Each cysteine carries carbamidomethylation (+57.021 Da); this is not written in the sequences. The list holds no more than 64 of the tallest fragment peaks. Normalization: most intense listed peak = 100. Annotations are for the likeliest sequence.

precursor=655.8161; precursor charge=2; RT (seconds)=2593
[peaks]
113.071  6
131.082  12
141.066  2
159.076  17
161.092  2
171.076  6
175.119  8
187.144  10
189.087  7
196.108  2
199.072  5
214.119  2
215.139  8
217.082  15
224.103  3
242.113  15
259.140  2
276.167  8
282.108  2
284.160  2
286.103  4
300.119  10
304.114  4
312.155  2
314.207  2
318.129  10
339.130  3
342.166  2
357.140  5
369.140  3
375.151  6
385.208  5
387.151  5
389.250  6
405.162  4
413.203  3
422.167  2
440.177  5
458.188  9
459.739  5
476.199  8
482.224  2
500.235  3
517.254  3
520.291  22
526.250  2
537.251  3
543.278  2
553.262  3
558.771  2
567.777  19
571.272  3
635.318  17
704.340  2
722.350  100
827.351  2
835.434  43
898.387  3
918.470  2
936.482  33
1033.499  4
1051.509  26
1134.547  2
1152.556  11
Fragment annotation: 175.119 y1, 276.167 y2, 389.250 y3, 520.291 y4, 635.318 y5, 722.350 y6, 835.434 y7, 936.482 y8, 1051.509 y9, 1152.556 y10, 159.076 b2, 375.151 b4, 476.199 b5, 259.140 y2-17, 704.340 y6-18, 918.470 y8-18, 459.739 y8-18^2+, 1033.499 y9-18, 517.254 y9-18^2+, 1134.547 y10-18, 567.777 y10-18^2+, 141.066 b2-18, 242.113 b3-18, 357.140 b4-18, 458.188 b5-18, 571.272 b6-18, 131.082 a2, 161.092 internal ST-28, 171.076 internal ST-18, 187.144 internal TI-28, 189.087 internal ST, 199.072 internal TD-18, 215.139 internal TI, 217.082 internal TD, 286.103 internal STD-18, 300.119 internal TDT-18, 304.114 internal STD, 318.129 internal TDT, 405.162 internal STDT
Plausible peptides:
* ASTDTISDMLTR (99%)
Precursor error: -0.6 ppm | Explained intensity: 87% | Protein match: Small ribosomal subunit protein uS8 (rpsH, P73307) | Protein's organism: Synechocystis sp. | Precursor neutral mass: 1309.618 Da | Residues whose order the peaks leave open: A1-S2

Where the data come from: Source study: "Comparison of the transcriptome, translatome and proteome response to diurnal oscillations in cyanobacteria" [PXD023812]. The sample was sourced from Synechocystis sp. PCC 6803 substr. GT-I. The sample: strain: PCC 6803 substrain GT-I; material: cells; medium: BG-11; setting: turbidostat photobioreactor, artificial day-night light regime, 7% CO2. Protein digestion was performed with trypsin. The fragmentation method was HCD, and the measurements were made on Q Exactive HF.